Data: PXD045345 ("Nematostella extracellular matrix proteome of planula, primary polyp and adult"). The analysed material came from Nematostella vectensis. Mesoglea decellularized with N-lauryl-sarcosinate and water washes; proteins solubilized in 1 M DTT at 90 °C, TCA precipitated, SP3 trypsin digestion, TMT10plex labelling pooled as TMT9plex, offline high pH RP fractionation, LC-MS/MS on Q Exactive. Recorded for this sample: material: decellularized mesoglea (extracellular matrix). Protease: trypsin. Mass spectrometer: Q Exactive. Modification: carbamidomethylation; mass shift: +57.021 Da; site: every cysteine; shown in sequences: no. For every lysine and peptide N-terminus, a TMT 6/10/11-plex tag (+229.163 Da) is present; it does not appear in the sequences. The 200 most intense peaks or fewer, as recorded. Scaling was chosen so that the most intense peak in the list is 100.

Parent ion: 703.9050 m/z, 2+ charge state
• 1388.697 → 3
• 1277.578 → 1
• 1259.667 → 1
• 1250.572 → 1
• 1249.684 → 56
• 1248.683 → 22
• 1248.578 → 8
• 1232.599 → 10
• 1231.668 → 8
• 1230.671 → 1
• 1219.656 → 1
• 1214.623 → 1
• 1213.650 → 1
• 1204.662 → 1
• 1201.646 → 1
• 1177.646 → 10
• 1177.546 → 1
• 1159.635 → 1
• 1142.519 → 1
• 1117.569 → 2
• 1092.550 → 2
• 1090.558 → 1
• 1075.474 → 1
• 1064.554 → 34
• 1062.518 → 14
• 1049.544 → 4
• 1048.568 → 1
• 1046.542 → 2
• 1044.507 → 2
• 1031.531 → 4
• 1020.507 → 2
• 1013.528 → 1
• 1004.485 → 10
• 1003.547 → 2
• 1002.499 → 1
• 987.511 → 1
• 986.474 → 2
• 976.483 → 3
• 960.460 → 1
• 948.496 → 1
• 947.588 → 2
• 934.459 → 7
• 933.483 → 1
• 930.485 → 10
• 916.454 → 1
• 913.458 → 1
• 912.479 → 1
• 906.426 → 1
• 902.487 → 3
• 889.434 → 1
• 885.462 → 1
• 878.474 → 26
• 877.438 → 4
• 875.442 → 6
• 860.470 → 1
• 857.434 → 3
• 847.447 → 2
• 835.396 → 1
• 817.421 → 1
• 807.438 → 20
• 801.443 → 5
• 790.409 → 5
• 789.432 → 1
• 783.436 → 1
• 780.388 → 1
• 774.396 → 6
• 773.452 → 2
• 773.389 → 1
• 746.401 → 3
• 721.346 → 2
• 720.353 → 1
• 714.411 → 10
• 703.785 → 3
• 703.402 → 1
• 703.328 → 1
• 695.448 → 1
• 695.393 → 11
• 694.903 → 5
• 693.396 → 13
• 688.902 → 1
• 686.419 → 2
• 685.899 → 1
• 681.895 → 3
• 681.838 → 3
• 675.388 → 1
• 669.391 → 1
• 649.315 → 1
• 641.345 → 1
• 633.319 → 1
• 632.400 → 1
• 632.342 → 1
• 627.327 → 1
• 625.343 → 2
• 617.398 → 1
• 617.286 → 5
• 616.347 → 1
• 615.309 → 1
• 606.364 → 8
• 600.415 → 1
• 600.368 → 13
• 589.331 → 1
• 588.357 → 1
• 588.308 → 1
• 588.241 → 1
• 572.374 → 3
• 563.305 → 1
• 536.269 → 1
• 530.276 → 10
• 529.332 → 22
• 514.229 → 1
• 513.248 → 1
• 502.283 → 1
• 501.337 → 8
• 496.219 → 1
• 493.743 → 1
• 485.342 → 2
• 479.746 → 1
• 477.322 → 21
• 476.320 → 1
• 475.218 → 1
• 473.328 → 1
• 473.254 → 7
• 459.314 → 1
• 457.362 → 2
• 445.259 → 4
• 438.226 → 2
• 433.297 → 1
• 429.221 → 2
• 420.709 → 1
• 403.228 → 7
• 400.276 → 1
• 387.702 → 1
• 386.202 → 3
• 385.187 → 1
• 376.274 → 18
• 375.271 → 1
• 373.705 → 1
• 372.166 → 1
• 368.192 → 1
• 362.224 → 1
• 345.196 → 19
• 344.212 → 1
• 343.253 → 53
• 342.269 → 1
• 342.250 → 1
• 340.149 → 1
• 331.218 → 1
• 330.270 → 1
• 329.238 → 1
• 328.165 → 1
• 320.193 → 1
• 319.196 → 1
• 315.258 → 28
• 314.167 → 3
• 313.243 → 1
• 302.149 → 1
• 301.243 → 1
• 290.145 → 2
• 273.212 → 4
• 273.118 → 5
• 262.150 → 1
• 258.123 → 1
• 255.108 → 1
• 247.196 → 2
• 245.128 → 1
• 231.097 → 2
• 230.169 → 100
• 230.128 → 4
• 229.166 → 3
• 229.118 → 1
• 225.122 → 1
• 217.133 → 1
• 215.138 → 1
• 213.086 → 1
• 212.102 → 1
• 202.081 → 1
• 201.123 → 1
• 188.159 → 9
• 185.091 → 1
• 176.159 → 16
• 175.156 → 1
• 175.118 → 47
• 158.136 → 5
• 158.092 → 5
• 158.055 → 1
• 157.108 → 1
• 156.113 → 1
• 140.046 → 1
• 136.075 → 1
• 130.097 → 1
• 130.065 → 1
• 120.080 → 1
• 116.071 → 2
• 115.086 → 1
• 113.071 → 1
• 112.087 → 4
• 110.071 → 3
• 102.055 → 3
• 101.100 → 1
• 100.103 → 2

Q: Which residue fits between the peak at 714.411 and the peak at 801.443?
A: Measured gap 87.032 versus residue mass 87.032: a match to serine (S).

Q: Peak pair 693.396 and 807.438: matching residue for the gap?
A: Subtraction gives 114.042, which matches the residue mass of asparagine (N) (114.043).

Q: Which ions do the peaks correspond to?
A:
230.169	intact tag
343.253	b1
1064.554	y7
315.258	a1
878.474	y6
529.332	b2
477.322	y2
807.438	y5
376.274	y1
693.396	y4
600.368	b3
695.393	prec-NH3²⁺
714.411	b4
930.485	b6
606.364	y3
501.337	a2
273.118	ANS internal
694.903	prec-H2O²⁺
801.443	b5
790.409	y5-NH3
1031.531	b7
902.487	a6
572.374	a3
102.055	E immonium
773.452	a5
1046.542	y7-H2O
686.419	a4
912.479	b6-H2O
675.388	y4-H2O
588.357	y3-H2O
789.432	y5-H2O
459.314	y2-H2O
860.470	y6-H2O
255.108	ANS-H2O internal
1013.528	b7-H2O
913.458	b6-NH3
372.166	WAN internal
783.436	b5-H2O
589.331	y3-NH3

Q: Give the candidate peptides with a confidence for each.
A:
1) LWANSETK 99%